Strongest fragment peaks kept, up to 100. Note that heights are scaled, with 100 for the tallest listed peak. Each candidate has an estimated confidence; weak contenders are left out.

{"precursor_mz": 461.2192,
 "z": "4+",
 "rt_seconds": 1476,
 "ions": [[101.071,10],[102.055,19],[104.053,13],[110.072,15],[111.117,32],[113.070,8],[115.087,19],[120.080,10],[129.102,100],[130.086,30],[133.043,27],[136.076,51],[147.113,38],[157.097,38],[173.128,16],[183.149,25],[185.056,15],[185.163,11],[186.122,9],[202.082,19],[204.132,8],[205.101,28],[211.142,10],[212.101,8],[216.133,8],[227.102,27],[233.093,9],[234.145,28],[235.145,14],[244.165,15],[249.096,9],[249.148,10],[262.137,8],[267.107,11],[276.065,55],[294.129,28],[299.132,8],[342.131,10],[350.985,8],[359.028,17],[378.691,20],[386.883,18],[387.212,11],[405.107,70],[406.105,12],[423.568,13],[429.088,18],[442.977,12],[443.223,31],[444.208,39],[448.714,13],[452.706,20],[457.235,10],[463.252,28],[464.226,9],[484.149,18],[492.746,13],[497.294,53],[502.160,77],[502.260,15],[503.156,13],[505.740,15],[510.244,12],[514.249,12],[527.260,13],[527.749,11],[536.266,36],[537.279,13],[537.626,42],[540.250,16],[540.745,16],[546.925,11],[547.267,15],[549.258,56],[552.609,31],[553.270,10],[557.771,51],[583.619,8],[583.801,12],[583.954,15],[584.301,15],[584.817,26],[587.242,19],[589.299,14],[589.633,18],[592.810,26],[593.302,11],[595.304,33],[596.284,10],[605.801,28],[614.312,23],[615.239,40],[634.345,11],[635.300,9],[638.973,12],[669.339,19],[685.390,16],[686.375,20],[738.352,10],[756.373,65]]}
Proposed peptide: C(cam)DEPILSNR(cit)SGDHRGK - good, 85%
Calculated mass: 1840.8486 Da
Cleavages seen: 12 of 15
From protein: Phosphatidylethanolamine-binding protein 1 (PEBP1, P30086)
Position in protein: 133-148
Protein's organism: Homo sapiens
Fragment assignments: 102.06 [immonium E] | 110.07 [immonium H] | 129.10 [y1-H2O] | 130.09 [y1-NH3] | 133.04 [a1] | 147.11 [y1] | 186.12 [y2-H2O] | 204.13 [y2] | 249.15 [y4++] | 276.07 [b2] | 342.13 [int(DEP)] | 378.69 [y7++] | 405.11 [b3] | 457.24 [y8++] | 484.15 [b4-H2O] | 497.29 [y4] | 502.16 [b4] | 505.74 [y9-NH3++] | 514.25 [y9++] | 549.26 [y10-NH3++] | 557.77 [y10++] | 605.80 [y11-NH3++] | 614.31 [y11++] | 615.24 [b5] | 669.34 [y6] | 756.37 [y7]

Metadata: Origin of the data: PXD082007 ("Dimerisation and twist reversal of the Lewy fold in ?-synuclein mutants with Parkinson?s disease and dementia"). Sample organism: Homo sapiens. Recorded for this sample: material: brain; extract: sarkosyl-insoluble fraction; clinical group: Parkinson's disease; method: label-free LC-MS/MS, Q Exactive Plus. Proteins were subjected to digestion with trypsin. Fragmentation by HCD.